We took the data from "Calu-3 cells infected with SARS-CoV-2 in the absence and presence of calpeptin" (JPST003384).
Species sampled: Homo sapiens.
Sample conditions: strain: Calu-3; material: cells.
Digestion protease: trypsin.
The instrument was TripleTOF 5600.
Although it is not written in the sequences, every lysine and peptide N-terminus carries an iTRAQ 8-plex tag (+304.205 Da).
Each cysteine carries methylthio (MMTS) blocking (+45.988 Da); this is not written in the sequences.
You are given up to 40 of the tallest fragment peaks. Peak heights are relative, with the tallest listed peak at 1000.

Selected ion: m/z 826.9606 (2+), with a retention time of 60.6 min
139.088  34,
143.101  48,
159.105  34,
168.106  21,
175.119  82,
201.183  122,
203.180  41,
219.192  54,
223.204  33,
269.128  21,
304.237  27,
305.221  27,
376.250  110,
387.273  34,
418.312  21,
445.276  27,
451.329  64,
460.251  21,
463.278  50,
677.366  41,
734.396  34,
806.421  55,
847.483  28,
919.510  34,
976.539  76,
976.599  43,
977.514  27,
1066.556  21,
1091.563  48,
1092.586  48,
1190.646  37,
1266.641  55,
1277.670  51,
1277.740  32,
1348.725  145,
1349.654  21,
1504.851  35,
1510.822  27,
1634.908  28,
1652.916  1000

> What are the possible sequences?
ASVDELFAEIVR
Conf.: very strong

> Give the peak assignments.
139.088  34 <n/a>,
143.101  48 <n/a>,
159.105  34 <n/a>,
168.106  21 <n/a>,
175.119  82 <y1>,
201.183  122 <n/a>,
203.180  41 <n/a>,
219.192  54 <n/a>,
223.204  33 <n/a>,
269.128  21 <n/a>,
304.237  27 <n/a>,
305.221  27 <n/a>,
376.250  110 <b1>,
387.273  34 <y3>,
418.312  21 <n/a>,
445.276  27 <b2-18>,
451.329  64 <n/a>,
460.251  21 <n/a>,
463.278  50 <b2>,
677.366  41 <b4>,
734.396  34 <n/a>,
806.421  55 <b5>,
847.483  28 <n/a>,
919.510  34 <b6>,
976.539  76 <y8>,
976.599  43 <n/a>,
977.514  27 <n/a>,
1066.556  21 <b7>,
1091.563  48 <y9>,
1092.586  48 <n/a>,
1190.646  37 <y10>,
1266.641  55 <b9>,
1277.670  51 <y11>,
1277.740  32 <n/a>,
1348.725  145 <n/a>,
1349.654  21 <n/a>,
1504.851  35 <n/a>,
1510.822  27 <n/a>,
1634.908  28 <n/a>,
1652.916  1000 <p>